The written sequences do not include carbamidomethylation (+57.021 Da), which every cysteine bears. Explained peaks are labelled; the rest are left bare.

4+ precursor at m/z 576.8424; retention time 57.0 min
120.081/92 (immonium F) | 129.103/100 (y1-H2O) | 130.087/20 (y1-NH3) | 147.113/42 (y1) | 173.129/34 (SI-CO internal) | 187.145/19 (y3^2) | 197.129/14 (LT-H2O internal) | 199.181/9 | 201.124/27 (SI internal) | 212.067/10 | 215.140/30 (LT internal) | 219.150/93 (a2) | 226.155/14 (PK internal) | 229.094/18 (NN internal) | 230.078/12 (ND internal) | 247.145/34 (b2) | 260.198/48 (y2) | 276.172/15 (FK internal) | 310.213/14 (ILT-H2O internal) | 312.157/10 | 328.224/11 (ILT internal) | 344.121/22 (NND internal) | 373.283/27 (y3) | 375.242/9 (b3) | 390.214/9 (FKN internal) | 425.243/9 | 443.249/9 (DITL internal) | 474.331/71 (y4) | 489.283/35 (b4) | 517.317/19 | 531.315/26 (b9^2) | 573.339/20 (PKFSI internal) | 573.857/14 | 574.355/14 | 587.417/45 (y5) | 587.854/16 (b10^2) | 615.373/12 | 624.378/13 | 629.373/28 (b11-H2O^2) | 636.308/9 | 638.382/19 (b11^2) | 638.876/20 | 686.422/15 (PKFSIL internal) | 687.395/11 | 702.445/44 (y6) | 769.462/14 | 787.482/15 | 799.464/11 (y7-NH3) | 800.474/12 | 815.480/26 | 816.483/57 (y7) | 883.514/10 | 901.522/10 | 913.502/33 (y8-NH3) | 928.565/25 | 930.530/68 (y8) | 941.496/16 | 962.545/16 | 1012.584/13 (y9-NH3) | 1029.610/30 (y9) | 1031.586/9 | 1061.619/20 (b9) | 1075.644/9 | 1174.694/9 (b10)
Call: VFKNPKFSILTVNNDITLLK, 99%
Mods: none
Elemental formula: C108H178N26O29
Stretches of unproven order: V1-F2, P5-I9

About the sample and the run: The sample derives from Homo sapiens. Peptides were generated by digestion with trypsin. The technique used to fragment the peptides was HCD.